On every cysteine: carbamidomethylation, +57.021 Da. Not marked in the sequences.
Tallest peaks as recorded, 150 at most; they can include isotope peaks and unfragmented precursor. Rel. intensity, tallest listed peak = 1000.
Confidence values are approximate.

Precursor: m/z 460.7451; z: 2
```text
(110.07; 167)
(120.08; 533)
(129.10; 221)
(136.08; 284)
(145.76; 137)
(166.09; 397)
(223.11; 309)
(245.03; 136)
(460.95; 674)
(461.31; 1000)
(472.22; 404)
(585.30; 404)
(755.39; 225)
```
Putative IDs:
  ERADIIGF: high, 99%
Modified residues: none
Elemental formula: C41H65N11O13
Theoretical neutral mass: 919.4763 Da
Precursor error: -0.7 ppm
Explained intensity: 42%
Bond coverage: 4 of 7
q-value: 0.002
Precursor neutral mass: 919.476 Da
Peak identities: 166.09: y1, 223.11: y2, 472.22: b4, 585.30: b5, 120.08: immonium F

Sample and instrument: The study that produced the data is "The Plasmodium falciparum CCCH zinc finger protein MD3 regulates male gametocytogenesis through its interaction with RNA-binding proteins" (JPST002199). The study asks how the CCCH zinc finger protein MD3 controls male gametocyte development in Plasmodium falciparum. Proximity labelling (BioID) of MD3 in gametocytes, followed by mass spectrometry of the biotinylated proteins, was used to map its interaction network. The sample was digested using trypsin. Peptides were fragmented with HCD.